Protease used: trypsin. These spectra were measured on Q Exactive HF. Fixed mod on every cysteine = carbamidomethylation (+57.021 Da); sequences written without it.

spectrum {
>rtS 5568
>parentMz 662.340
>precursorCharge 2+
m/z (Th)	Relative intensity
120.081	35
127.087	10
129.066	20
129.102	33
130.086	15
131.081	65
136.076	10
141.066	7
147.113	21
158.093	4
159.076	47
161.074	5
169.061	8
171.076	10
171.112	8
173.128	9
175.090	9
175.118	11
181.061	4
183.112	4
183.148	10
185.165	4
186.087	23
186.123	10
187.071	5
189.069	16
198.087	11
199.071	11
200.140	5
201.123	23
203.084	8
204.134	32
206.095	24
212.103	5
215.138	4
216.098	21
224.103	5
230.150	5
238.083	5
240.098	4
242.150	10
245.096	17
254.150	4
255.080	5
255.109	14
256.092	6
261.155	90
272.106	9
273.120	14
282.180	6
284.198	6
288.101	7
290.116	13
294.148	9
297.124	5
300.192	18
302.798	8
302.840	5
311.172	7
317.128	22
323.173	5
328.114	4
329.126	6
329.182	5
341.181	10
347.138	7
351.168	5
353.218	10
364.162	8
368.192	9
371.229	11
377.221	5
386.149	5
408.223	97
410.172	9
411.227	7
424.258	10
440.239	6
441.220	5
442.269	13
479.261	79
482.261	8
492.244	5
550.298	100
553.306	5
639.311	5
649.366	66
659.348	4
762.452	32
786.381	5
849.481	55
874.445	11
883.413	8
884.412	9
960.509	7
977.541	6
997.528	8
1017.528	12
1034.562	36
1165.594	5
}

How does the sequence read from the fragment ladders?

The precursor at m/z 662.340, charge 2+, has a neutral mass of 1322.665 Da.

Stepping through the y ions from the C-terminus, beginning from water plus a proton (19.018):
y1 147.113: +128.095 = K
y2 204.134: +57.021 = G
y3 261.155: +57.021 = G
y4 408.223: +147.068 = F
y5 479.261: +71.038 = A
y6 550.298: +71.037 = A
y7 649.366: +99.068 = V
y8 762.452: +113.086 = L/I
y9 849.481: +87.029 = S
y10 977.541: +128.060 = Q
y11 1034.562: +57.021 = G
y12 1165.594: +131.032 = M
MH+ exceeds the last y ion by 158.08, corresponding to possibly A + S, or G + T (order not shown)

b fragments, read from the N-terminus, starting with one proton (1.007):
b2 159.076: +158.069 = possibly A + S, or G + T (order not shown)
b3 290.116: +131.040 = M
b4 347.138: +57.022 = G

From these steps alone: [158.069]MGQSLVAAFGGK. Read L as L or I.

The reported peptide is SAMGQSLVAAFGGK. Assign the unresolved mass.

Gap 158.069 -> SA (158.069)
Calculated mass 1322.665 Da; observed 1322.665 Da.

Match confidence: confident, 99%
Fragment assignments: imm F 120.08, y1-H2O+ 129.10, y1-NH3+ 130.09, a2+ 131.08, b2-H2O+ 141.07, y1+ 147.11, GQ-CO internal 158.09, b2+ 159.08, MG-CO internal 161.07, VA internal 171.11, SL-CO internal 173.13, AM-CO internal 175.09, SL-H2O internal 183.11, GQ internal 186.09, y2-H2O+ 186.12, MG internal 189.07, QS-H2O internal 198.09, SL internal 201.12, AM internal 203.08, y2+ 204.13, QS internal 216.10, VAA internal 242.15, GQS-H2O internal 255.11, y3+ 261.16, b3-H2O+ 272.11, GQS internal 273.12, SLV-H2O internal 282.18, LVA internal 284.20, b3+ 290.12, SLV internal 300.19, QSL-H2O internal 311.17, MGQ internal 317.13, b4-H2O+ 329.13, QSL internal 329.18, b4+ 347.14, SLVA internal 371.23, y4+ 408.22, y5+ 479.26, y6+ 550.30, y7+ 649.37, y8+ 762.45, y9+ 849.48, y10-NH3+ 960.51, y10+ 977.54, y11-NH3+ 1017.53, y11+ 1034.56, y12+ 1165.59